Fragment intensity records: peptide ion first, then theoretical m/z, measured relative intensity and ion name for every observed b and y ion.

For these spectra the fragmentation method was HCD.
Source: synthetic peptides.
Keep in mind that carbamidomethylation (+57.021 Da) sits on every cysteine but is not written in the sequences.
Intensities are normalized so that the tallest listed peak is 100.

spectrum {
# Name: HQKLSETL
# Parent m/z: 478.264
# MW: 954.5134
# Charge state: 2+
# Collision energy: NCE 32
ProductMz | Relative intensity [%] | label
----- | ----- | -----
132.102 | 64.1 | y1
233.150 | 100.0 | y2
266.125 | 69.1 | b2
394.220 | 14.2 | b3
412.717 | 41.2 | b7++
507.304 | 24.7 | b4
594.336 | 11.6 | b5
690.403 | 23.5 | y6
723.378 | 47.6 | b6
818.462 | 15.9 | y7
824.426 | 26.6 | b7
}

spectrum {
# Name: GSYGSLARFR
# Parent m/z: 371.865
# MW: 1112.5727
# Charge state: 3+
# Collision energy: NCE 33
ProductMz | Relative intensity [%] | label
----- | ----- | -----
145.061 | 10.1 | b2
175.119 | 19.6 | y1
275.166 | 2.4 | y4++
308.124 | 2.7 | b3
322.187 | 6.0 | y2
331.708 | 4.7 | y5++
375.224 | 12.2 | y6++
403.735 | 100.0 | y7++
478.288 | 0.8 | y3
485.267 | 48.7 | y8++
549.326 | 2.6 | y4
662.410 | 0.9 | y5
749.442 | 1.5 | y6
806.463 | 2.1 | y7
}

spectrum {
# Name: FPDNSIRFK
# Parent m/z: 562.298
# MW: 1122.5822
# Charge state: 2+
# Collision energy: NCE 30
ProductMz | Relative intensity [%] | label
----- | ----- | -----
147.113 | 3.3 | y1
245.128 | 5.9 | b2
294.181 | 3.0 | y2
360.155 | 4.2 | b3
382.724 | 4.3 | y6++
415.711 | 2.0 | b7++
440.238 | 6.2 | y7++
450.282 | 3.7 | y3
474.198 | 1.6 | b4
488.764 | 100.0 | y8++
561.230 | 0.4 | b5
563.366 | 4.8 | y4
650.398 | 6.1 | y5
764.441 | 15.7 | y6
830.416 | 3.9 | b7
879.468 | 30.6 | y7
976.521 | 12.9 | y8
}

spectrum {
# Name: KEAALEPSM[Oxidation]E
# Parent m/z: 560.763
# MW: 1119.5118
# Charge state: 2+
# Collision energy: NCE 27
ProductMz | Relative intensity [%] | label
----- | ----- | -----
148.060 | 20.9 | y1
258.145 | 4.8 | b2
295.096 | 28.4 | y2
321.676 | 1.1 | b6++
329.182 | 4.9 | b3
370.203 | 0.6 | b7++
382.128 | 12.6 | y3
400.219 | 6.8 | b4
413.719 | 2.3 | b8++
479.181 | 100.0 | y4
487.237 | 3.9 | b9++
513.303 | 34.5 | b5
608.223 | 13.6 | y5
642.346 | 84.0 | b6
721.307 | 1.4 | y6
739.398 | 3.7 | b7
792.344 | 1.2 | y7
826.430 | 16.6 | b8
973.466 | 10.0 | b9
}

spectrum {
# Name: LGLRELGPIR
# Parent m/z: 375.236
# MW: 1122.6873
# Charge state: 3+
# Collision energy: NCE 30
ProductMz | Relative intensity [%] | label
----- | ----- | -----
171.113 | 2.6 | b2
175.119 | 10.0 | y1
193.132 | 3.2 | y3++
221.642 | 0.9 | y4++
288.203 | 2.9 | y2
385.256 | 5.8 | y3
420.756 | 2.4 | y7++
440.298 | 0.3 | b4
442.277 | 11.4 | y4
477.298 | 12.6 | y8++
505.809 | 100.0 | y9++
555.361 | 4.5 | y5
569.341 | 4.2 | b5
682.425 | 0.3 | b6
684.404 | 4.3 | y6
739.446 | 1.1 | b7
836.499 | 2.9 | b8
}

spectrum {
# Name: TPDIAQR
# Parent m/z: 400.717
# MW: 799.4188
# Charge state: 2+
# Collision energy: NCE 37
ProductMz | Relative intensity [%] | label
----- | ----- | -----
175.119 | 29.5 | y1
199.108 | 7.2 | b2
303.178 | 8.7 | y2
314.135 | 7.7 | b3
350.193 | 10.1 | y6++
374.215 | 41.9 | y3
427.219 | 0.3 | b4
487.299 | 72.1 | y4
602.326 | 100.0 | y5
699.378 | 13.0 | y6
}

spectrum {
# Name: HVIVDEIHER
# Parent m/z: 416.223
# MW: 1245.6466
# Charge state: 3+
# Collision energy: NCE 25
ProductMz | Relative intensity [%] | label
----- | ----- | -----
175.119 | 15.4 | y1
221.114 | 47.2 | y3++
237.135 | 48.5 | b2
277.656 | 36.5 | y4++
304.162 | 25.2 | y2
342.177 | 16.4 | y5++
350.219 | 16.8 | b3
399.691 | 11.0 | y6++
441.220 | 100.0 | y3
449.225 | 20.3 | y7++
449.287 | 10.1 | b4
472.253 | 5.0 | b8++
505.767 | 60.4 | y8++
554.305 | 19.0 | y4
555.301 | 24.8 | y9++
564.314 | 34.3 | b5
683.347 | 12.3 | y5
693.357 | 67.1 | b6
798.374 | 51.4 | y6
806.441 | 8.9 | b7
897.442 | 32.4 | y7
1010.527 | 2.3 | y8
}

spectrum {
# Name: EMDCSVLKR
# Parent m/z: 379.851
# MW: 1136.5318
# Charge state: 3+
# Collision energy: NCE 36
ProductMz | Relative intensity [%] | label
----- | ----- | -----
175.119 | 100.0 | y1
258.187 | 4.8 | y4++
303.214 | 30.8 | y2
381.718 | 16.1 | y6++
416.298 | 75.0 | y3
439.232 | 4.6 | y7++
515.366 | 46.6 | y4
602.398 | 94.3 | y5
762.429 | 5.9 | y6
877.456 | 11.5 | y7
}

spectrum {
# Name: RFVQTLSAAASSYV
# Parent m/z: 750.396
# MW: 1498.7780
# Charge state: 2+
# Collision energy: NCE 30
ProductMz | Relative intensity [%] | label
----- | ----- | -----
118.086 | 3.1 | y1
281.150 | 57.8 | y2
304.177 | 2.0 | b2
368.182 | 4.4 | y3
403.245 | 3.9 | b3
416.737 | 8.3 | b7++
452.256 | 30.1 | b8++
455.214 | 4.6 | y4
487.775 | 100.0 | b9++
523.293 | 32.1 | b10++
526.251 | 3.0 | y5
531.304 | 10.2 | b4
566.809 | 6.0 | b11++
632.352 | 8.9 | b5
745.436 | 31.1 | b6
832.468 | 17.2 | b7
903.505 | 40.0 | b8
974.542 | 51.1 | b9
1045.579 | 39.4 | b10
1132.611 | 23.1 | b11
1219.643 | 46.5 | b12
1382.706 | 4.4 | b13
}

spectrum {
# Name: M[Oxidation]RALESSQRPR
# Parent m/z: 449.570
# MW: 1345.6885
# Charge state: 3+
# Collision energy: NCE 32
ProductMz | Relative intensity [%] | label
----- | ----- | -----
175.119 | 13.2 | y1
272.172 | 25.9 | y2
278.669 | 4.8 | y4++
309.157 | 7.4 | b5++
365.701 | 100.0 | y6++
430.223 | 14.1 | y7++
486.765 | 20.2 | y8++
488.265 | 14.8 | b4
522.283 | 83.3 | y9++
538.269 | 4.5 | b9++
617.308 | 23.4 | b5
704.340 | 6.1 | b6
}

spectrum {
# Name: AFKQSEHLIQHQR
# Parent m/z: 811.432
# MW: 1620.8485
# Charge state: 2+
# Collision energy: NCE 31
ProductMz | Relative intensity [%] | label
----- | ----- | -----
175.119 | 29.9 | y1
303.178 | 27.3 | y2
347.208 | 9.2 | b3
440.236 | 43.7 | y3
475.266 | 35.8 | b4
562.298 | 9.1 | b5
568.295 | 64.2 | y4
574.302 | 8.5 | y9++
638.331 | 32.8 | y10++
681.379 | 52.4 | y5
691.341 | 16.3 | b6
702.379 | 80.9 | y11++
775.913 | 25.1 | y12++
794.463 | 54.0 | y6
828.400 | 24.7 | b7
931.522 | 77.0 | y7
941.484 | 32.9 | b8
1054.568 | 40.7 | b9
1060.565 | 30.3 | y8
1147.597 | 100.0 | y9
1182.627 | 16.8 | b10
1275.655 | 46.8 | y10
1319.686 | 7.2 | b11
1403.750 | 11.4 | y11
1447.744 | 14.1 | b12
}

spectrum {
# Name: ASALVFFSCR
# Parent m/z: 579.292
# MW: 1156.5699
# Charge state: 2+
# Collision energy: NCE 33
ProductMz | Relative intensity [%] | label
----- | ----- | -----
159.076 | 4.5 | b2
175.119 | 6.5 | y1
230.114 | 16.7 | b3
335.150 | 3.6 | y2
343.198 | 19.8 | b4
358.663 | 0.6 | y5++
408.197 | 0.5 | y6++
422.182 | 13.1 | y3
442.266 | 4.6 | b5
569.250 | 32.0 | y4
589.334 | 0.9 | b6
716.318 | 100.0 | y5
815.387 | 58.8 | y6
928.471 | 14.9 | y7
999.508 | 6.3 | y8
1086.540 | 0.9 | y9
}

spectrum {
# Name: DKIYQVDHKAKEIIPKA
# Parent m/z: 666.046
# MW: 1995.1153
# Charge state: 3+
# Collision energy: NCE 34
ProductMz | Relative intensity [%] | label
----- | ----- | -----
218.150 | 29.8 | y2
244.129 | 52.1 | b2
315.203 | 100.0 | y3
357.213 | 33.5 | b3
428.287 | 7.5 | y4
520.277 | 5.2 | b4
564.296 | 3.4 | b9++
567.853 | 6.2 | y10++
648.335 | 8.1 | b5
663.862 | 5.0 | b11++
728.383 | 6.2 | b12++
747.404 | 3.3 | b6
784.925 | 10.4 | b13++
841.467 | 9.5 | b14++
862.430 | 5.3 | b7
869.545 | 3.8 | y8
877.004 | 7.6 | y15++
1326.716 | 8.5 | b11
}

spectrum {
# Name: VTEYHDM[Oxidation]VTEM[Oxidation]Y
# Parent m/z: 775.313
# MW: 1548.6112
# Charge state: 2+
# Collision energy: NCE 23
ProductMz | Relative intensity [%] | label
----- | ----- | -----
182.081 | 13.5 | y1
201.123 | 9.8 | b2
329.117 | 100.0 | y2
330.166 | 4.1 | b3
458.159 | 22.2 | y3
493.229 | 2.3 | b4
496.213 | 2.4 | b8++
546.737 | 8.4 | b9++
559.207 | 27.2 | y4
611.258 | 35.0 | b10++
630.288 | 8.7 | b5
658.275 | 5.5 | y5
675.255 | 2.9 | y10++
684.776 | 71.2 | b11++
725.779 | 5.9 | y11++
745.315 | 7.6 | b6
892.351 | 28.7 | b7
920.338 | 2.1 | y7
991.419 | 86.1 | b8
1057.396 | 3.8 | y8
1092.467 | 42.9 | b9
1220.460 | 4.1 | y9
1221.509 | 77.8 | b10
1349.502 | 7.1 | y10
1368.545 | 11.5 | b11
1450.550 | 2.1 | y11
}